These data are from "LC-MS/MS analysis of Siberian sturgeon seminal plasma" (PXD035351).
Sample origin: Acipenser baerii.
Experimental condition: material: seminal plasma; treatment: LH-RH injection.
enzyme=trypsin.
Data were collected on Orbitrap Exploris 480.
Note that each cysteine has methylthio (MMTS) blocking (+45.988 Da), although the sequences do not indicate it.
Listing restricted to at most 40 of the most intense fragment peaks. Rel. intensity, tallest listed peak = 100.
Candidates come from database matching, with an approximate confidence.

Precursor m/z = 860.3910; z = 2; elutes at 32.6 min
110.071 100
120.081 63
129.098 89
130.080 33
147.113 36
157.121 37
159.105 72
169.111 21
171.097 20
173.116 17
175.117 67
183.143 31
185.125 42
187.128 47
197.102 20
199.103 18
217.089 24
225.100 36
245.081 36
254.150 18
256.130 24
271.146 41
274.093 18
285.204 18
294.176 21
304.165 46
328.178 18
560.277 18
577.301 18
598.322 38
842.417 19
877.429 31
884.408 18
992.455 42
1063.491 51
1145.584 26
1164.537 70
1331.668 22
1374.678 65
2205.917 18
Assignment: DETPLTADNFAQQGGR
Probability correct: 0.90
Competing matches: -
Calculated monoisotopic mass: 1718.7860 Da; Intensity explained: 27%; Observed mass: 1718.767 Da; Order not shown by the fragments: D1-T3, P4-L5, N9-G15
Fragment assignments: 120.081 [imm(F)]; 175.117 [y1]; 877.429 [y8]; 992.455 [y9]; 1063.491 [y10]; 1164.537 [y11]; 1374.678 [y13]